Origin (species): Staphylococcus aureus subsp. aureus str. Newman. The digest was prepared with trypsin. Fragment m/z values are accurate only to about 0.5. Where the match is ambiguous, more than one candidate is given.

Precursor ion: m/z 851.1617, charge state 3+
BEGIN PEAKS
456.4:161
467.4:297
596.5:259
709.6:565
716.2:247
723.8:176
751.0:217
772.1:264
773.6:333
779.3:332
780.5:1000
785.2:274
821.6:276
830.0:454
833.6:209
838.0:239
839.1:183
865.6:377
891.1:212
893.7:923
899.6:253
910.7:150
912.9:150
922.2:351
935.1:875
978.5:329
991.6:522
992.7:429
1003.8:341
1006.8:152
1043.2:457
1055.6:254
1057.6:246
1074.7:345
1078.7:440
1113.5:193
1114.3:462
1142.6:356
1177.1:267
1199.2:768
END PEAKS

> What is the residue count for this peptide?
24 residues in total.

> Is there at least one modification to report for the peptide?
Yes, it has a heavy SILAC label on K1 and a heavy SILAC label on K24.

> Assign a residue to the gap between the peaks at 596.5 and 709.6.
The match is leucine or isoleucine (L/I): gap 113.1, residue mass 113.1.

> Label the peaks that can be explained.
467.4 -> y5; 596.5 -> y6 +E; 709.6 -> y7 +L; 893.7 -> y9 +LA; 992.7 -> y10 +V; 1003.8 -> b9; 1074.7 -> b10 +A; 716.2 -> b13^2+ +INE; 830.0 -> b15^2+ +EV; 922.2 -> b17^2+ +LA; 978.5 -> b18^2+ +L; 1043.2 -> b19^2+ +E; 1078.7 -> b20^2+ +A; 1114.3 -> b21^2+ +A; 1142.6 -> b22^2+ +G; 1199.2 -> b23^2+ +I; 1057.6 -> b10-NH3; 780.5 -> y8 or b14^2+

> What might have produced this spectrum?
K[+8.0142]VVQDQIALAINEEVLALEAAGIK[+8.0142]
P(correct): 99%
Other contenders: nothing close

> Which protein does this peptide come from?
5-methyltetrahydropteroyltriglutamate--homocysteine methyltransferase (metE, A6QE38), residues 560 to 583.

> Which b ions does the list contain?
b9, b10, b13, b15, b17, b18, b19, b20, b21, b22 and b23.

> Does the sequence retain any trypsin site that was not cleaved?
None present.

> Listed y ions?
y5, y6, y7, y9 and y10.